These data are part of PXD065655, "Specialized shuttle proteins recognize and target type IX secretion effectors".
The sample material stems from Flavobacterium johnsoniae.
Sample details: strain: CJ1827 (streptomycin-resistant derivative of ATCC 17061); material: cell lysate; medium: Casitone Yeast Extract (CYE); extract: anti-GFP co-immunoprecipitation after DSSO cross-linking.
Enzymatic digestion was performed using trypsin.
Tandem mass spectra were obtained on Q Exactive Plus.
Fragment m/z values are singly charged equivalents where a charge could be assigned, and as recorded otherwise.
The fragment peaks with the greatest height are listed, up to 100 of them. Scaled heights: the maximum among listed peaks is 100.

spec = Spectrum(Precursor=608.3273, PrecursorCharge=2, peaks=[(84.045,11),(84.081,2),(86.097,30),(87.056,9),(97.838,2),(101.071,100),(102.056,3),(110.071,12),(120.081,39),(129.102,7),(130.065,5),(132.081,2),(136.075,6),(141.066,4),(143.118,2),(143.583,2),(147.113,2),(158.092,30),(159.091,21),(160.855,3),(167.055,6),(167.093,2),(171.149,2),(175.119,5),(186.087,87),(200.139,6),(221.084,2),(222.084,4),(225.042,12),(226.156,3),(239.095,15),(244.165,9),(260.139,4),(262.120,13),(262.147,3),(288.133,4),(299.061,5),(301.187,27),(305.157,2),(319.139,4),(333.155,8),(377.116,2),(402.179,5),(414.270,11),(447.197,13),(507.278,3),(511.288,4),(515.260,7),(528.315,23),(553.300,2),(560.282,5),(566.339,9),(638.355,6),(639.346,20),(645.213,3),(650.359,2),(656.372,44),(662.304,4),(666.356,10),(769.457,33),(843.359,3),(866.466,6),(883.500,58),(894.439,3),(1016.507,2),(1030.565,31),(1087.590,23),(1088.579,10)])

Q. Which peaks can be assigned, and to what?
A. y1 +K (147.113), y2 +P (244.165), y3 +G (301.187), y4 +L (414.270), y5 +N (528.315), y6 +Q (656.372), y7 +I (769.457), y8 +N (883.500), y9 +F (1030.565), y10 +G (1087.590), b2 +(cam)-AG (186.087), b3 +F (333.155), b4 +N (447.197), b5 +I (560.282), y1-H2O (129.102), y2-H2O (226.156), y5-NH3 (511.288), y6-NH3 (639.346), y8-NH3 (866.466), y9-NH3^2 (507.278), a1 (101.071), a2 (158.092), a3 (305.157), int. FN (262.120), int. GFN (319.139), immonium Q-NH3 (84.045), immonium K-NH3 (84.081), immonium L/I (86.097), immonium N (87.056), immonium F (120.081)

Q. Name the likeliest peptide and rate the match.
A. (cam)-AGFNIQNLGPK - 0.90

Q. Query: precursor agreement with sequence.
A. m/z (calc) = 608.3277; error = -0.6 ppm.

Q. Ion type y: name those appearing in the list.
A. y1, y2, y3, y4, y5, y6, y7, y8, y9 and y10.

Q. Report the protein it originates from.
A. Type IX secretion system protein PorV domain-containing protein (SAMN05444388_101379, A0A1M5GEL9), residues 204 to 214 (not unique: other genes encoding it, 1).